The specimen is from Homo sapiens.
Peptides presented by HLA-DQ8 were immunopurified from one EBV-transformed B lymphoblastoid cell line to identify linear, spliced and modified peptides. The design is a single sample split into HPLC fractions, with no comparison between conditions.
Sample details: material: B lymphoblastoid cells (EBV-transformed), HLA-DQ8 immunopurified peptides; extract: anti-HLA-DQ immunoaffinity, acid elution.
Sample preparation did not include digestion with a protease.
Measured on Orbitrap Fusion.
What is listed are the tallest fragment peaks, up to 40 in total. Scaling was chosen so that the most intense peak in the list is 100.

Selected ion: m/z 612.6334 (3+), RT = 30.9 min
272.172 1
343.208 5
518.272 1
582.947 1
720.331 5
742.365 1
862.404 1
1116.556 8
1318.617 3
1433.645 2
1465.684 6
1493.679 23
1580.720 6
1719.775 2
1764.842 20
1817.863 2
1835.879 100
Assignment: VRFDSDAASQRMEPRA 90%
Theoretical neutral mass: 1834.8744 Da
Explained intensity: 87%
Bond coverage: 6 of 15
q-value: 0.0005
Neutral mass: 1834.878 Da
Peaks accounted for: y3 at 343.208, b4 at 518.272, b6 at 720.331, y6-NH3 at 742.365, b8 at 862.404, y10 at 1116.556, y12 at 1318.617, y13 at 1433.645, a13 at 1465.684, b13 at 1493.679, y14 at 1580.720, y15-NH3 at 1719.775, precursor at 1835.879